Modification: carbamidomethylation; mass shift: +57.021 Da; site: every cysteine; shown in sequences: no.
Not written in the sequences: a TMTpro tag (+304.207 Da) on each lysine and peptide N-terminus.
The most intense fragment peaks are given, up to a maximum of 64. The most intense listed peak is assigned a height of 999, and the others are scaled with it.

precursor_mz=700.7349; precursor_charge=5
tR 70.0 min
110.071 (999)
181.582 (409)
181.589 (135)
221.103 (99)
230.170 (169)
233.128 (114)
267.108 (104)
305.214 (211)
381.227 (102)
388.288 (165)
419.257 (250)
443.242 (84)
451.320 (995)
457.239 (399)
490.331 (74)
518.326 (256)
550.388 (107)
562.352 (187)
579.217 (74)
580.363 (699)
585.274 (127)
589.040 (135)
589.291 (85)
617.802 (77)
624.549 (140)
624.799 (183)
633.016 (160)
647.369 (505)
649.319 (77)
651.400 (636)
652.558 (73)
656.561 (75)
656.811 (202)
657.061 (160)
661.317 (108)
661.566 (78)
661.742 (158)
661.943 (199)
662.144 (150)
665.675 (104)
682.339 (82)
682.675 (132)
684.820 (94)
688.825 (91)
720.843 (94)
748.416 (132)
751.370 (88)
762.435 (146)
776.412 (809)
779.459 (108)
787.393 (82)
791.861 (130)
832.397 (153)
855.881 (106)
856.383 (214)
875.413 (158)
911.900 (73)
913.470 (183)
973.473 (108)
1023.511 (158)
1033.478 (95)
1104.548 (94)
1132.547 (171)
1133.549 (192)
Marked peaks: 451.320 [y1 +K] | 580.363 [y2 +E] | 651.400 [y3 +A] | 779.459 [y4 +Q] | 419.257 [b1 +N] | 518.326 [b2 +V] | 647.369 [b3 +E] | 776.412 [b4 +E] | 913.470 [b5 +H] | 457.239 [b5^2+] | 973.473 [b13^2+] | 649.319 [b13^3+] | 682.339 [b14^3+ +V] | 562.352 [y2-18] | 762.435 [y4-17] | 381.227 [y4-18^2+] | 490.331 [a2] | 748.416 [a4] | 267.108 [EH internal] | 110.071 [imm. H] | 305.214 [tag ion] | 682.675 [b14^3+ 13C]
Interpretation: NVEEHPYECVREVVHS[Phospho]ENEQAEK - firm, 98%
Mods: phosphorylation on S16; Formula: C133[13C]14H230N37[15N]4O53PS; Theoretical neutral mass: 3498.6372 Da; Intensity explained: 56%; From protein: Serine/threonine-protein phosphatase (PF3D7_1018200, C6S3C9); Protein positions: 818-840

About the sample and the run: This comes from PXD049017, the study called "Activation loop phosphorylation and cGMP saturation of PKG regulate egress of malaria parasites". Material from Plasmodium falciparum 3D7 was analysed. Protease used: trypsin. Instrument: Orbitrap Eclipse; fragmentation: HCD.